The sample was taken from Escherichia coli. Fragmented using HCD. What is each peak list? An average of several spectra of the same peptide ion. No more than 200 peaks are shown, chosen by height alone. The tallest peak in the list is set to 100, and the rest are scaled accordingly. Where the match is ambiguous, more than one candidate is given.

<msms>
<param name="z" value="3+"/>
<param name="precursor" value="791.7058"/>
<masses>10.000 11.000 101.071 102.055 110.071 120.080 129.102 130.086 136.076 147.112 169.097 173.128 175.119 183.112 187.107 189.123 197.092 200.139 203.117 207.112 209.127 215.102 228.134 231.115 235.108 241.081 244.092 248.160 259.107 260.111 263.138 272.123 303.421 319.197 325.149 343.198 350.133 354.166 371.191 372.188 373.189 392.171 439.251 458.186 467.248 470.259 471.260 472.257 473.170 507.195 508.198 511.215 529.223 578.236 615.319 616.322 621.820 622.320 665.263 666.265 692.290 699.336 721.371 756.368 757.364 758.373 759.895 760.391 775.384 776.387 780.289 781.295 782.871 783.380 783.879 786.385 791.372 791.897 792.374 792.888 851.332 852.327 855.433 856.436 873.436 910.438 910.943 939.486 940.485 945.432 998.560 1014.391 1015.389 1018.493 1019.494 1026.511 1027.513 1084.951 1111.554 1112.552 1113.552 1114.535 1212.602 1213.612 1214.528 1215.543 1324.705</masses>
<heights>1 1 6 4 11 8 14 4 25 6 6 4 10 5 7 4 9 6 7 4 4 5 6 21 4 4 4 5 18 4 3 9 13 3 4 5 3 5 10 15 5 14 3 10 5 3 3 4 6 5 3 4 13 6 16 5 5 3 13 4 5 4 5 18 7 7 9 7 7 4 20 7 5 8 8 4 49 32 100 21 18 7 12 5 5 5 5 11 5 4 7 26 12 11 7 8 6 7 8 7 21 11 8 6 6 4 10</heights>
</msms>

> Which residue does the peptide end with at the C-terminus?
Arginine (R).

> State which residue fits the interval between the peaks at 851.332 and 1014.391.
With a residue mass of 163.063, tyrosine (Y) matches the gap of 163.059.

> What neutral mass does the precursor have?
Using (m/z − 1.00728) × 3, the mass is 2372.096 Da.

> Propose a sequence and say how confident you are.
EELIFEKGNVTVYADSADGC(+57.02)R (0.99)

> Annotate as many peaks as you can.
102.055 a1; 120.080 Imm-F; 136.076 Imm-Y; 175.119 y1; 241.081 b2-H2O; 244.092 internal-ADG; 350.133 internal-YAD; 354.166 b3-H2O; 372.188 b3; 373.189 b3 iso1; 392.171 y3; 467.248 b4-H2O; 507.195 y4; 508.198 y4 iso1; 578.236 y5; 621.820 b11-H2O 2+; 622.320 b11-H2O 2+ iso1; 665.263 y6; 666.265 y6 iso1; 780.289 y7; 781.295 y7 iso1; 851.332 y8; 852.327 y8 iso1; 1014.391 y9; 1015.389 y9 iso1; 1113.552 y20-H2O 2+; 1214.528 y11; 1215.543 y11 iso1

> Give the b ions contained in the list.
b3.

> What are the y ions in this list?
y1, y3, y4, y5, y6, y7, y8, y9 and y11.